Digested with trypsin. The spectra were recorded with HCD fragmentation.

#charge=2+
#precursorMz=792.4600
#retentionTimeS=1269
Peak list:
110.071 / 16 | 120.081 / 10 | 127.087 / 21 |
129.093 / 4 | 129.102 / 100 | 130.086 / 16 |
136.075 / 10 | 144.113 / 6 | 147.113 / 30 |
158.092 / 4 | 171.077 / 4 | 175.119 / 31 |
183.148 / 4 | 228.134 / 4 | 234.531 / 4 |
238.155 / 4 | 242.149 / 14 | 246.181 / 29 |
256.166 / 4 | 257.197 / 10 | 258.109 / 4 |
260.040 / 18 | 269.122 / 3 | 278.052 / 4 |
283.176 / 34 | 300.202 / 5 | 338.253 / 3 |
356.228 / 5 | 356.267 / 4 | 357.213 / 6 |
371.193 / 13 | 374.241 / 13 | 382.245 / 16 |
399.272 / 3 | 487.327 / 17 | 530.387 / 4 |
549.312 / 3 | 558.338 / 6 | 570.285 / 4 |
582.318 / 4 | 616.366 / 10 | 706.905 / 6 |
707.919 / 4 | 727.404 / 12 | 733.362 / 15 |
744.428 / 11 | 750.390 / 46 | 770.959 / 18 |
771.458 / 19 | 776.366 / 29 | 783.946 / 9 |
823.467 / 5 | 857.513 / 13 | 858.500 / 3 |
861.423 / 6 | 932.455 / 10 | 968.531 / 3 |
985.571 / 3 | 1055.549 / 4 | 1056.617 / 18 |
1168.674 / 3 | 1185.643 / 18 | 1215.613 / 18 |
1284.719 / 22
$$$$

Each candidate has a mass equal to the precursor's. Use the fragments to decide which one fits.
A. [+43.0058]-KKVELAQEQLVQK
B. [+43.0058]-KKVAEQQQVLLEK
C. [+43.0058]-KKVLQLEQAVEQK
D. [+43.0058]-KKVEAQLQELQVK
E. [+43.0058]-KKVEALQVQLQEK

Candidate D, [+43.0058]-KKVEAQLQELQVK.

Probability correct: 99%
Fragment annotation: y1-H2O 129.102, y1-NH3 130.086, a1 144.113, y1 147.113, y2 246.181, b2-NH3 283.176, b2 300.202, y3-H2O 356.228, y3-NH3 357.213, internal LQE 371.193, y3 374.241, b3-NH3 382.245, b3 399.272, y4 487.327, b9++ 549.312, b5-NH3 582.318, y5 616.366, y12++ 706.905, b6 727.404, y6 744.428, prec-NH3++ 783.946, b7-NH3 823.467, y7 857.513, y8-NH3 968.531, y8 985.571, y9 1056.617, y10 1185.643, y11 1284.719